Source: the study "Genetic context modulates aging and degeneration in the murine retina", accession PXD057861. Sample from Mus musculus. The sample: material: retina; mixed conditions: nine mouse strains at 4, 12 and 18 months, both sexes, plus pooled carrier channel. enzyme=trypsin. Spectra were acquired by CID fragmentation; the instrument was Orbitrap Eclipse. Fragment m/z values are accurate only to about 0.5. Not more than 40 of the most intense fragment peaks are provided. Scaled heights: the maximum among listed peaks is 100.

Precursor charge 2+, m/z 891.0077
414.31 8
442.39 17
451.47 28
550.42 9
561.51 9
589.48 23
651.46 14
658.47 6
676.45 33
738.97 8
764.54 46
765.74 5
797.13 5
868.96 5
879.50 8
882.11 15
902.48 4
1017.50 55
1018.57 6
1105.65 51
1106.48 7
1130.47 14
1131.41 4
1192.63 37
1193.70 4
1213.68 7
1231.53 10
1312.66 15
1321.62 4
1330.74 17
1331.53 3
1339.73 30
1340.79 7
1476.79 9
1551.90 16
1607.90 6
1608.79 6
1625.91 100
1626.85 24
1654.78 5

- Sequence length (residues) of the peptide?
  10 residues long.

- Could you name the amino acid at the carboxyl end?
  K (lysine).

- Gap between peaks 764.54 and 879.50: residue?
  The separation is 114.96, consistent with aspartate (D) at residue mass 115.03.

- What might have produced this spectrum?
  (tmtpro)-HFSPEDLTVK(tmtpro) (confident, 99%)

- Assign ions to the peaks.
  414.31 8 a(1)
442.39 17 b(1)
451.47 28 y(1)
550.42 9 y(2)
561.51 9 a(2)
589.48 23 b(2)
651.46 14 y(3)
658.47 6 b(3)-18
676.45 33 b(3)
738.97 8 unassigned
764.54 46 y(4)
765.74 5 unassigned
797.13 5 unassigned
868.96 5 unassigned
879.50 8 y(5)
882.11 15 prec-18^2
902.48 4 b(5)
1017.50 55 b(6)
1018.57 6 b(6) M+1
1105.65 51 y(7)
1106.48 7 y(7) M+1
1130.47 14 b(7)
1131.41 4 b(7) M+1
1192.63 37 y(8)
1193.70 4 y(8) M+1
1213.68 7 b(8)-18
1231.53 10 b(8)
1312.66 15 b(9)-18
1321.62 4 y(9)-18
1330.74 17 b(9)
1331.53 3 unassigned
1339.73 30 y(9)
1340.79 7 y(9) M+1
1476.79 9 unassigned
1551.90 16 unassigned
1607.90 6 unassigned
1608.79 6 unassigned
1625.91 100 unassigned
1626.85 24 unassigned
1654.78 5 unassigned

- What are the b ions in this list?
  b1, b2, b3, b5, b6, b7, b8 and b9.

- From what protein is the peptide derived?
  Alpha-crystallin A chain (Cryaa, P24622), residues 102 to 111.

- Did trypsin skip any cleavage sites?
  No.